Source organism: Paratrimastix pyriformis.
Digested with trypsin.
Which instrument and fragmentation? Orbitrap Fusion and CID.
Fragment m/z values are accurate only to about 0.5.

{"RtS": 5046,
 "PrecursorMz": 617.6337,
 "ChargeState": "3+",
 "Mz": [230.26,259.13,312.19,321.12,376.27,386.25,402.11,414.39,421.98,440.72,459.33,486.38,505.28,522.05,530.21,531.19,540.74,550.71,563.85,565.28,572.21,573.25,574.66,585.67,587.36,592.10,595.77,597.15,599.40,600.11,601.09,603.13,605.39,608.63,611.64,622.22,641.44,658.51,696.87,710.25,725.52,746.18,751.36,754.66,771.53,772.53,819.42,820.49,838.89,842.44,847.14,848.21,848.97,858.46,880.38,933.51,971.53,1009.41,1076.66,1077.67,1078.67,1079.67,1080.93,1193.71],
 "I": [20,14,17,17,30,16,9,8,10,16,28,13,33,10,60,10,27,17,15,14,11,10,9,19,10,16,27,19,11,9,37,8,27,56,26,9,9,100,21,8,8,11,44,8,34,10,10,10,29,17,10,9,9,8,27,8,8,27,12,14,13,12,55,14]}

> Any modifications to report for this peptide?
Yes. Modification(s): a TMT 6/10/11-plex tag on the N-terminus.

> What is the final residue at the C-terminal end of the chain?
It is arginine (R).

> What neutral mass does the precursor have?
1849.879 Da, where the mass equals 3 times (m/z − 1.00728).

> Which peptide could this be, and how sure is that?
(+229.16)-GDYGEEEAIQAFHR (99%)

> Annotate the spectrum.
312.19 → y(2)
459.33 → y(3)
230.26 → y(3)²⁺
530.21 → y(4)
658.51 → y(5)
771.53 → y(6)
386.25 → y(6)²⁺
842.44 → y(7)
421.98 → y(7)²⁺
971.53 → y(8)
486.38 → y(8)²⁺
550.71 → y(9)²⁺
725.52 → y(12)²⁺
402.11 → b(2)
565.28 → b(3)
622.22 → b(4)
751.36 → b(5)
880.38 → b(6)
1009.41 → b(7)
505.28 → b(7)²⁺
540.74 → b(8)²⁺
1193.71 → b(9)
597.15 → b(9)²⁺
696.87 → b(11)²⁺
838.89 → b(13)²⁺
259.13 → a(1)
531.19 → y(4) 13C
772.53 → y(6) 13C

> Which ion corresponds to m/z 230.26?
What appears at m/z 230.26 is y(3)²⁺, namely the last 3 residues (FHR), charge 2+.